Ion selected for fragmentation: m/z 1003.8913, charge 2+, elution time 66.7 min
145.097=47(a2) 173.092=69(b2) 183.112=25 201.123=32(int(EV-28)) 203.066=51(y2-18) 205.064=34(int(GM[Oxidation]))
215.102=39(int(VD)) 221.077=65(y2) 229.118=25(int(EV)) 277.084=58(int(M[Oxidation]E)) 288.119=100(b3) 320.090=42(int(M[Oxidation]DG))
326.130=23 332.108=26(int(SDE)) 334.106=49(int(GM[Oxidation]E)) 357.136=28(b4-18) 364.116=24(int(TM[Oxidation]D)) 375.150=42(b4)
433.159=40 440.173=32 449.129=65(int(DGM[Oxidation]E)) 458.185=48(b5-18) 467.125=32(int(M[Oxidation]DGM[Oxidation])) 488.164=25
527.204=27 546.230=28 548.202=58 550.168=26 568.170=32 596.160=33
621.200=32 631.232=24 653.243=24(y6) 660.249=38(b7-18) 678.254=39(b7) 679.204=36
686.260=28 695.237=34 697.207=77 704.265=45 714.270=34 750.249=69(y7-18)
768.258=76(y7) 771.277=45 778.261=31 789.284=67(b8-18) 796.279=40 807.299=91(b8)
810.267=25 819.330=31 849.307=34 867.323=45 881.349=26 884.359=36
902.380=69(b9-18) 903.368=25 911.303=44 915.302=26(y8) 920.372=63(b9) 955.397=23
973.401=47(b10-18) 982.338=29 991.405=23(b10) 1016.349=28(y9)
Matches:
1. TADSTSDELATM[Oxidation]DGM[Oxidation]EVDS, 99%
Chemical formula: C76H123N19O40S2; Theoretical neutral mass: 2005.7616 Da; Precursor error: +3.2 ppm; Backbone bonds with an ion: 11 of 18; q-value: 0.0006; Taxon: Chlamydomonas reinhardtii; Observed mass: 2005.768 Da

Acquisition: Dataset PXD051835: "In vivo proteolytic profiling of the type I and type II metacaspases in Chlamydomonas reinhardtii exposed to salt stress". The analysed material came from Chlamydomonas reinhardtii. Conditions of this sample: material: cells; extract: N-terminal peptides enriched by strong cation exchange; mix: wild type (light label) and metacaspase mutant (heavy label). The peptides come from proteins digested with trypsin. Tandem mass spectra were obtained on Q Exactive HF by means of HCD fragmentation.